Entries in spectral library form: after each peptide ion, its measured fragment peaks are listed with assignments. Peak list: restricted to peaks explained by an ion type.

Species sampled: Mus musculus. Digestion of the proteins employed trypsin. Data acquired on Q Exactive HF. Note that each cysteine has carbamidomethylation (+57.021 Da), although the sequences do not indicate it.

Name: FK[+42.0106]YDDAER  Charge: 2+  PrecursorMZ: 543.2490
84.045 6 imm E-H2O
120.081 85 imm F
126.092 78 imm K(ac)-NH3
136.076 100 imm Y
175.119 16 y1
301.156 6 b2-NH3
318.181 11 b2
375.200 21 y3
490.229 21 y4
605.245 22 y5
768.313 63 y6
938.422 6 y7
Probability correct: 99%

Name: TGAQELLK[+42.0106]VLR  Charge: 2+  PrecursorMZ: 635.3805
126.091 26 imm K(ac)-NH3
131.081 30 a2
159.076 85 b2
175.118 32 y1
230.113 47 b3
358.172 34 b4
387.271 42 y3
511.822 50 y8-H2O++
557.377 61 y4
670.460 100 y5
783.540 88 y6
912.584 69 y7
Probability correct: 99%